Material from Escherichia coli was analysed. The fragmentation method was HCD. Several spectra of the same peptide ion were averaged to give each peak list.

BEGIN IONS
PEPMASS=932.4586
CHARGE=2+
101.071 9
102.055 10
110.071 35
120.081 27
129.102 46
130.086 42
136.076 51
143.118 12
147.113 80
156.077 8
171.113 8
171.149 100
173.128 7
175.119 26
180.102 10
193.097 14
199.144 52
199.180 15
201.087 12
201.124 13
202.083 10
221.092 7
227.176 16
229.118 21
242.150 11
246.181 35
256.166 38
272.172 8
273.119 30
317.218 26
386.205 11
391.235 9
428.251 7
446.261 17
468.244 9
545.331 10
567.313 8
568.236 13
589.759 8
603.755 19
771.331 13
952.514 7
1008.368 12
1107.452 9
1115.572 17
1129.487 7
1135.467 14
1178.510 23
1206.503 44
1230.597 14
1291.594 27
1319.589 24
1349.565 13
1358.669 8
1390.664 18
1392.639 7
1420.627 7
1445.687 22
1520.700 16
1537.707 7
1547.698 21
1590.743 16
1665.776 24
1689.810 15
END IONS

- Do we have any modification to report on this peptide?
  Yes, it is modified: a sodium ion in place of a proton on D7.

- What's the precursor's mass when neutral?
  1862.903 Da, the result of (m/z minus 1.00728) times 2.

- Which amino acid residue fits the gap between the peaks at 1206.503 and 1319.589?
  The distance between the peaks is 113.086, which fits the residue mass of leucine or isoleucine (L/I), 113.084.

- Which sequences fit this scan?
  VVGYSQDYSNAIVEAVK and a sodium ion in place of a proton (+21.982 Da), position not fixed by the fragments, 99%

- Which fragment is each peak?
  147.113 is y1, 246.181 is y2, 317.218 is y3, 446.261 is y4, 545.331 is y5, 1230.597 is y11, 1358.669 is y12, 1445.687 is y13, 1665.776 is y15, 199.144 is b2, 256.166 is b3, 771.331 is b7, 1135.467 is b10, 1206.503 is b11, 1319.589 is b12, 1547.698 is b14, 129.102 is y1-H2O, 130.086 is y1-NH3, 428.251 is y4-H2O, 1590.743 is y14-H2O, 171.149 is a2, 1178.510 is a11, 1291.594 is a12, 143.118 is int(AV-CO), 171.113 is int(AV), 193.097 is int(GY-CO), 201.087 is int(EA), 201.124 is int(VE-CO), 202.083 is int(SN), 221.092 is int(GY), 229.118 is int(VE), 273.119 is int(SNA), 386.205 is int(SNAI), 101.071 is Imm-Q, 102.055 is Imm-E, 136.076 is Imm-Y